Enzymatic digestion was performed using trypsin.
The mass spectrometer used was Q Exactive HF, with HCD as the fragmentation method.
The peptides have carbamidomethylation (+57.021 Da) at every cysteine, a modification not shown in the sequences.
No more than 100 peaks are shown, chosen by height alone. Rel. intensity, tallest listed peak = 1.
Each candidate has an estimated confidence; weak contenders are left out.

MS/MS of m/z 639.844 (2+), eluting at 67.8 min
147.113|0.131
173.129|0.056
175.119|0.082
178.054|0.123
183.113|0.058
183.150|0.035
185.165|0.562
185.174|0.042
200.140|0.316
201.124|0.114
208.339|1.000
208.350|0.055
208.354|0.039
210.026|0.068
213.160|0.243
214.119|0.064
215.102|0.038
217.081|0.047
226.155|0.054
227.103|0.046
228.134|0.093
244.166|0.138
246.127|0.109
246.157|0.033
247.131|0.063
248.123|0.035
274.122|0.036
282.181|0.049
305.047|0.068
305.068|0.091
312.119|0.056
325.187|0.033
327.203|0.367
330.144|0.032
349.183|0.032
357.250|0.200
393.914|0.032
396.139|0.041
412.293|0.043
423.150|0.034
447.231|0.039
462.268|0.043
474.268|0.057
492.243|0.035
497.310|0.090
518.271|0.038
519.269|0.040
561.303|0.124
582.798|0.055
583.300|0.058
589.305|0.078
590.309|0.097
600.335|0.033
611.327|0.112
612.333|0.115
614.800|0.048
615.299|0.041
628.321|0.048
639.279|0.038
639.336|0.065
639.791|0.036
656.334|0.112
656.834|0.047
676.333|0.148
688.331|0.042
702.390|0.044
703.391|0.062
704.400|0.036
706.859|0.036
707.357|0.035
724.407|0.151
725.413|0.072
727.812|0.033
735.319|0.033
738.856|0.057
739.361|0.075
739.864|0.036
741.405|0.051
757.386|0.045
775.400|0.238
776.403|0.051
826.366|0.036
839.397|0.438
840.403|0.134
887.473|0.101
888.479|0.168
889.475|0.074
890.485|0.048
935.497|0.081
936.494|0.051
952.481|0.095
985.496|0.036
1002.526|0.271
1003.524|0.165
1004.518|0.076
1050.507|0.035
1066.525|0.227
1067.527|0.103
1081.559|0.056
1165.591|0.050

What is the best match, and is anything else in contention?
LVNIYDGM(+15.99)PLK
Probability: 95%

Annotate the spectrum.
147.113 → y1
185.165 → a2
213.160 → b2
327.203 → b3
357.250 → y3
497.310 → y5-CH4SO
561.303 → y5
583.300 → y10^2
612.333 → y6-CH4SO
676.333 → y6
757.386 → b7-H2O
775.400 → b7
776.403 → b7 isotope
839.397 → y7
840.403 → y7 isotope
888.479 → y8-CH4SO
889.475 → y8-CH4SO isotope
890.485 → y8-CH4SO 2nd isotope
952.481 → y8
1002.526 → y9-CH4SO
1003.524 → y9-CH4SO isotope
1066.525 → y9
1067.527 → y9 isotope
1165.591 → y10

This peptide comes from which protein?
Exostosin-like 2 (Extl2, Q9ES89), residues 300 to 310.

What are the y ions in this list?
y1, y3, y5, y6, y7, y8, y9 and y10.

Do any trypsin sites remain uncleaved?
No missed sites.